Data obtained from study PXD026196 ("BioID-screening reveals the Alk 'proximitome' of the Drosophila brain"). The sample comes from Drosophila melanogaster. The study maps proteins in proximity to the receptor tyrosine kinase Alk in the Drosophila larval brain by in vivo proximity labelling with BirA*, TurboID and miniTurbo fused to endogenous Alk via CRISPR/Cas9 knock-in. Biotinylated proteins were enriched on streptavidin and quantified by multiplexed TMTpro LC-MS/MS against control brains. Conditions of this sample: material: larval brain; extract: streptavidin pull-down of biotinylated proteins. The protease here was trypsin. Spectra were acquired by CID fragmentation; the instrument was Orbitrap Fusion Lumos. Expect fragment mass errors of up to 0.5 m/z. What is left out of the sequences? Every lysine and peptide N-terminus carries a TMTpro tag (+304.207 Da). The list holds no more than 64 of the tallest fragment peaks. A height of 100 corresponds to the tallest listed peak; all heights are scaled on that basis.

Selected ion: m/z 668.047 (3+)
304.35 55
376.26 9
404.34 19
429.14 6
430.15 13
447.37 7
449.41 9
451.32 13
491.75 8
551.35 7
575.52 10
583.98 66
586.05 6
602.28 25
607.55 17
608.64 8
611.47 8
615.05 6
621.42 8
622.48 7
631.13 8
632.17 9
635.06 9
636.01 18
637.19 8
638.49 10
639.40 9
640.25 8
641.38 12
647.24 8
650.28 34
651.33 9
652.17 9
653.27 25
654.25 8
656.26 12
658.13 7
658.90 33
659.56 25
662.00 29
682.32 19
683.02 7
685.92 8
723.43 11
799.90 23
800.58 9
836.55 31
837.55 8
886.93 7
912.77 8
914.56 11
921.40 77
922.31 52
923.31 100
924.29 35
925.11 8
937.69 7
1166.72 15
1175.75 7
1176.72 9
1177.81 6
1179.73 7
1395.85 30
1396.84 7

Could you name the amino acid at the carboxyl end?
Arginine, i.e. R.

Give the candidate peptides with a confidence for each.
1. VFDGIPSPYDKR [secure, 98%]

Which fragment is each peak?
ion	m/z
y2²⁺	304.35
a1	376.26
b1	404.34
y5²⁺	491.75
b2	551.35
y7²⁺	583.98
y2	607.55
y2 isotope	608.64
a3	638.49
b4	723.43
y11²⁺	799.90
b5	836.55
b5 isotope	837.55
b11²⁺	914.56
y7	1166.72
b10	1395.85
b10 isotope	1396.84

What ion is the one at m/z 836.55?
m/z 836.55 is identified as b5, representing the first 5 residues (VFDGI), charge 1+.

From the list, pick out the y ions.
y2, y5, y7 and y11.